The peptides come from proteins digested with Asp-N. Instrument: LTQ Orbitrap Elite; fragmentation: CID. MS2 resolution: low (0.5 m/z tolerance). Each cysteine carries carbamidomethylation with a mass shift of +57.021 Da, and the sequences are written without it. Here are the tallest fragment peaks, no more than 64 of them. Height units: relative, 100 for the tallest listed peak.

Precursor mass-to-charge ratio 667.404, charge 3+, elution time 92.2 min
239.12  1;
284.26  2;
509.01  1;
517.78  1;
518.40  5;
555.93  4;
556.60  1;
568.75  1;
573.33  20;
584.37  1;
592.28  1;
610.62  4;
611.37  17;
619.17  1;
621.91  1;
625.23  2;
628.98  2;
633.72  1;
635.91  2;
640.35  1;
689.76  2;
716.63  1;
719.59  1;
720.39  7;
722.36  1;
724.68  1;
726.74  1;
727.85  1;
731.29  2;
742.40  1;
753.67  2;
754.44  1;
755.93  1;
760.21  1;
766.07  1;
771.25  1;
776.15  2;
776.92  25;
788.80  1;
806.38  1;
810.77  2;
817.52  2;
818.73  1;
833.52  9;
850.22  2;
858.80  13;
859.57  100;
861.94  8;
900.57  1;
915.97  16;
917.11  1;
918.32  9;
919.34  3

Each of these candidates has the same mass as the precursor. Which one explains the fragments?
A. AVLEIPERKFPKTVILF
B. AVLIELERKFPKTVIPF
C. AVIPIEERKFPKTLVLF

The answer is C, AVIPIEERKFPKTLVLF.

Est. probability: 99%
Peak labels: 573.33 [y14+++], 720.39 [y6], 810.77 [y13++], 850.22 [y14-H2O++], 858.80 [y14++], 861.94 [b15++], 915.97 [y15++], 918.32 [b16++]